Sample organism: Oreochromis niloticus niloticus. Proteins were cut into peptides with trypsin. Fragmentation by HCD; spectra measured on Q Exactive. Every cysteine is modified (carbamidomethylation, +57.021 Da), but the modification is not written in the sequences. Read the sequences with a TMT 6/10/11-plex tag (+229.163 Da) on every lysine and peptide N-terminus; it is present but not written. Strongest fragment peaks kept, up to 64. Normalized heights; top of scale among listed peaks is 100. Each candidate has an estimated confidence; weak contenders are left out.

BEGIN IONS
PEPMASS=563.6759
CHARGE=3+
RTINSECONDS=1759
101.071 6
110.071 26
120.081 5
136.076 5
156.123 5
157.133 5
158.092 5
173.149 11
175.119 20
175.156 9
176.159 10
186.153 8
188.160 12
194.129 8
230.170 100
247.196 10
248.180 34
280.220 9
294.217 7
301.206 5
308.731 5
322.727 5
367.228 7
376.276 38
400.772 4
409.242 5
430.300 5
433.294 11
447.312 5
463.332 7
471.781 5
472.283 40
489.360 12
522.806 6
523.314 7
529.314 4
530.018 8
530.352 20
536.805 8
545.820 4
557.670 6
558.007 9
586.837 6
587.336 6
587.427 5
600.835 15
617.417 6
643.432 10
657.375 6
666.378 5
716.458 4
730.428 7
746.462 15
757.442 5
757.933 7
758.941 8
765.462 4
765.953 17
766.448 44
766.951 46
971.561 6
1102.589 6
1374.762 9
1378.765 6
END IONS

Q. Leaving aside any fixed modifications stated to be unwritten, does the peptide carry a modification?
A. No reportable modification.

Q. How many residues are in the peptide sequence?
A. Number of residues: 9.

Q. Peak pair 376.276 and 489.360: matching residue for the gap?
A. It works out to 113.084, which fits leucine or isoleucine (L/I) (residue mass 113.084).

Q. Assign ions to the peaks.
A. 376.276 -> y1 | 489.360 -> y2 | 617.417 -> y3 | 746.462 -> y4 | 1102.589 -> y8 | 587.427 -> b1 | 294.217 -> b1++ | 322.727 -> b2++ | 472.283 -> b5++ | 536.805 -> b6++ | 600.835 -> b7++ | 657.375 -> b8++ | 557.670 -> precursor-H2O+++ | 101.071 -> Q immonium | 230.170 -> tag ion | 558.007 -> precursor-H2O+++ isotope

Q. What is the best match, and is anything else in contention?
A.
  KGPSDEQLK, confident

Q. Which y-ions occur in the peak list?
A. y1, y2, y3, y4 and y8.

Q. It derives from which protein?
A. Protein DEK (dek, I3IZA1), residues 377 to 385.

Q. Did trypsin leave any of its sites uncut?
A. 1 missed: after K1.